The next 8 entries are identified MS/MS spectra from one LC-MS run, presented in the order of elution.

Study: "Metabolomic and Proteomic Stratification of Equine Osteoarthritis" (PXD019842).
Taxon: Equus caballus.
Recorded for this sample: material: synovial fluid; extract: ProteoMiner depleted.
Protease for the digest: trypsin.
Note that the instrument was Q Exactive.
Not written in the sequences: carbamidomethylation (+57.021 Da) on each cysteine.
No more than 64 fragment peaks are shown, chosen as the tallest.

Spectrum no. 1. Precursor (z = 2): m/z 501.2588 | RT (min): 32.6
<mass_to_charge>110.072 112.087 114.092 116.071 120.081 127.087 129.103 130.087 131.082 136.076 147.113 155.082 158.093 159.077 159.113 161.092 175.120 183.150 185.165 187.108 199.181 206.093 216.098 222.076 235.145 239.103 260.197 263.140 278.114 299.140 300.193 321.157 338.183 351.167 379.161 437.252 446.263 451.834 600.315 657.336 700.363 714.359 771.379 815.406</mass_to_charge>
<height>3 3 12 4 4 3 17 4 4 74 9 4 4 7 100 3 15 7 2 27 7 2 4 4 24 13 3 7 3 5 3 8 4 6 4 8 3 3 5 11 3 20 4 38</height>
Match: SVTGGYVYR
Confidence: secure
Elemental formula: C45H68N12O14; Mass error: +5.2 ppm
Peak identities: [(112.087, "imm(R-17)"), (131.082, "internal TG-28"), (136.076, "imm(Y)"), (158.093, "y1-17"), (159.077, "internal TG"), (159.113, "a2"), (175.120, "y1"), (187.108, "b2"), (216.098, "internal TGG"), (235.145, "internal YV-28"), (263.140, "internal YV"), (278.114, "internal GGY"), (321.157, "y2-17"), (338.183, "y2"), (379.161, "internal TGGY"), (437.252, "y3"), (600.315, "y4"), (657.336, "y5"), (714.359, "y6"), (815.406, "y7")]

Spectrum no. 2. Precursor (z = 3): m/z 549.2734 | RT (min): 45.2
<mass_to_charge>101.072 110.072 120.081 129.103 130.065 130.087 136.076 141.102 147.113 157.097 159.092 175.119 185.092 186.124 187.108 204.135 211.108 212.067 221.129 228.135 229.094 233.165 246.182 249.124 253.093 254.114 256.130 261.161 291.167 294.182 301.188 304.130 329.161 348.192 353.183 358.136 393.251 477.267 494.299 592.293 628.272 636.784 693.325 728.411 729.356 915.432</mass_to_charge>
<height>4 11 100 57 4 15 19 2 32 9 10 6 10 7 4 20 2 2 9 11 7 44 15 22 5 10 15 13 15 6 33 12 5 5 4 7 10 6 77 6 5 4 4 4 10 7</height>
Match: IFINNEWHDSVSGK
Confidence: secure
Elemental formula: C74H108N20O23; Mass error: +5.3 ppm; From protein: Aldehyde dehydrogenase 1A1 (ALDH1A1, P15437)
Peak identities: [(110.072, "imm(H)"), (120.081, "imm(F)"), (129.103, "y1-18"), (130.087, "y1-17"), (147.113, "y1"), (159.092, "imm(W)"), (186.124, "y2-18"), (187.108, "y2-17"), (204.135, "y2"), (228.135, "internal IN"), (229.094, "internal NN"), (233.165, "a2"), (253.093, "internal HD"), (261.161, "b2"), (291.167, "y3"), (358.136, "internal NNE"), (477.267, "y5"), (592.293, "y6"), (628.272, "y11-17^2"), (636.784, "y11^2"), (693.325, "y12^2"), (729.356, "y7"), (915.432, "y8")]

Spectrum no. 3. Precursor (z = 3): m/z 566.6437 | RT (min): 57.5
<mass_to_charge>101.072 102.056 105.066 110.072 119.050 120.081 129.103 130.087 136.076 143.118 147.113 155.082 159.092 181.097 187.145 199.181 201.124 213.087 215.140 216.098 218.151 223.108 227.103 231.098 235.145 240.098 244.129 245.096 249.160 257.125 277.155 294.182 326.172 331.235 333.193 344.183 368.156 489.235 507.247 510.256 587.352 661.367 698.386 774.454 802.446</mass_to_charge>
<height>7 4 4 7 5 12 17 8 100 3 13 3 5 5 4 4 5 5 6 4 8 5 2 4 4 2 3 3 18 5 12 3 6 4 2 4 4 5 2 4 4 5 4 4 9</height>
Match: YLETLLYSQQQLAK
Confidence: secure
Elemental formula: C78H124N18O24; Mass error: +3.3 ppm
Peak identities: [(101.072, "imm(Q)"), (102.056, "imm(E)"), (129.103, "y1-18"), (130.087, "y1-17"), (136.076, "imm(Y)"), (147.113, "y1"), (187.145, "internal TL-28"), (201.124, "y2-17"), (213.087, "internal ET-18"), (215.140, "internal TL"), (216.098, "internal SQ"), (218.151, "y2"), (231.098, "internal ET"), (249.160, "a2"), (257.125, "internal QQ"), (277.155, "b2"), (294.182, "y5^2"), (326.172, "internal LET-18"), (331.235, "y3"), (344.183, "internal LET"), (489.235, "b4-18"), (507.247, "b4"), (587.352, "y5"), (698.386, "y6-17"), (802.446, "y7")]

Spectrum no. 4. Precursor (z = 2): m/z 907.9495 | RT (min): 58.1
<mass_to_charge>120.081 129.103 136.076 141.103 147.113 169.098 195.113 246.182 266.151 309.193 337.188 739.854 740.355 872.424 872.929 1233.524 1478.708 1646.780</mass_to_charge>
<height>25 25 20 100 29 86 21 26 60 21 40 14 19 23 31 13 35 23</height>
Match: APPAPSGSGEVDELFDVK
Confidence: probable
Elemental formula: C80H123N19O29; Mass error: +6.1 ppm; From protein: Coatomer subunit epsilon (COPE, F6Z2I1)
Peak identities: [(120.081, "imm(F)"), (129.103, "y1-18"), (141.103, "a2"), (147.113, "y1"), (169.098, "b2"), (195.113, "internal PP"), (246.182, "y2"), (266.151, "b3"), (309.193, "a4"), (337.188, "b4"), (739.854, "y14^2"), (740.355, "y14^2 isotope"), (872.424, "y17^2"), (872.929, "y17^2 isotope"), (1478.708, "y14")]

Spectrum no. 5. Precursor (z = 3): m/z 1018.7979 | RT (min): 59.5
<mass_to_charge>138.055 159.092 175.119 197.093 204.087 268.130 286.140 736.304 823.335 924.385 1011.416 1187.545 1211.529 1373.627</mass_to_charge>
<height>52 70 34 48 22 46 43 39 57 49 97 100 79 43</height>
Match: (ac)-ATAASLRDCQAWNDAGLSLSTSSNEACR
Confidence: probable
Elemental formula: C122H196N40O48S2; Mass error: +5.0 ppm; From protein: Tetratricopeptide repeat protein 38 (TTC38, A0A9L0TIW2)
Peak identities: [(159.092, "imm(W)"), (175.119, "y1"), (197.093, "b2-18"), (268.130, "b3-18"), (286.140, "b3"), (736.304, "y6"), (823.335, "y7"), (924.385, "y8"), (1011.416, "y9"), (1187.545, "b11"), (1211.529, "y11"), (1373.627, "b12")]

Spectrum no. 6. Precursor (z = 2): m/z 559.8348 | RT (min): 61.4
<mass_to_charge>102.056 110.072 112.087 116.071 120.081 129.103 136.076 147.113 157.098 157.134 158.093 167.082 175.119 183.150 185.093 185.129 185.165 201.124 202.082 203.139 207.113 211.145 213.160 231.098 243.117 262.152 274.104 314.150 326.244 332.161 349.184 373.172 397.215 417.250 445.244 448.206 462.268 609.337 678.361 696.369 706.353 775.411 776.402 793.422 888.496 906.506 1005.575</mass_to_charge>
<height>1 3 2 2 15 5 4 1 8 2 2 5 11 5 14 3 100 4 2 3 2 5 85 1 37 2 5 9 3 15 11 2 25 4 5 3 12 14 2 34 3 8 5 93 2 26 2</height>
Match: LVLPSFISSR
Confidence: secure
Elemental formula: C52H87N13O14; Mass error: +4.9 ppm
Peak identities: [(112.087, "imm(R-17)"), (120.081, "imm(F)"), (157.098, "internal PS-28"), (158.093, "y1-17"), (167.082, "internal PS-18"), (175.119, "y1"), (183.150, "internal LP-28"), (185.093, "internal PS"), (185.165, "a2"), (201.124, "internal IS"), (211.145, "internal LP"), (213.160, "b2"), (262.152, "y2"), (326.244, "b3"), (332.161, "y3-17"), (349.184, "y3"), (397.215, "y7^2"), (445.244, "y4-17"), (462.268, "y4"), (609.337, "y5"), (678.361, "y6-18"), (696.369, "y6"), (775.411, "y7-18"), (776.402, "y7-17"), (793.422, "y7"), (888.496, "y8-18"), (906.506, "y8"), (1005.575, "y9")]

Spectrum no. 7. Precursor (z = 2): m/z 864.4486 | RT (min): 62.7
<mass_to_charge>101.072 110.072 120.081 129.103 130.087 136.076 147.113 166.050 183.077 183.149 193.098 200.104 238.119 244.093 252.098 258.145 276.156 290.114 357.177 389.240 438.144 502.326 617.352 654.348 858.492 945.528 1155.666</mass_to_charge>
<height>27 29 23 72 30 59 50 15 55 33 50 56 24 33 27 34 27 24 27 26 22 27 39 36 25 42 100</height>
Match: AQDGSNPLSLQDLIEK
Confidence: secure
Elemental formula: C73H122N20O28; Mass error: +5.1 ppm; From protein: Protein transport protein Sec31A (SEC31A, F6Q3I9)
Peak identities: [(101.072, "imm(Q)"), (129.103, "y1-18"), (130.087, "y1-17"), (147.113, "y1"), (183.077, "b2-17"), (200.104, "b2"), (244.093, "internal QD"), (258.145, "y2-18"), (276.156, "y2"), (357.177, "internal LQD"), (389.240, "y3"), (502.326, "y4"), (617.352, "y5"), (654.348, "internal PLSLQD"), (858.492, "y7"), (945.528, "y8"), (1155.666, "y10")]

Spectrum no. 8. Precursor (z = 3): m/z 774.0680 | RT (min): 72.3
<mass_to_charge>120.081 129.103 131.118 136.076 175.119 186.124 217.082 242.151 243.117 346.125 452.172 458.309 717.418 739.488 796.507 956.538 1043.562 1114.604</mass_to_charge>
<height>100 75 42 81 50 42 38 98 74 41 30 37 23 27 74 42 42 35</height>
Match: LQLEYCNLTAASCGPLAAVLR
Confidence: probable
Elemental formula: C100H166N28O31S2; Mass error: +4.6 ppm; From protein: Ribonuclease inhibitor (RNH1, A0A3Q2GW51)
Peak identities: [(136.076, "imm(Y)"), (175.119, "y1"), (242.151, "b2"), (458.309, "y4"), (739.488, "y7"), (796.507, "y8"), (956.538, "y9"), (1043.562, "y10"), (1114.604, "y11")]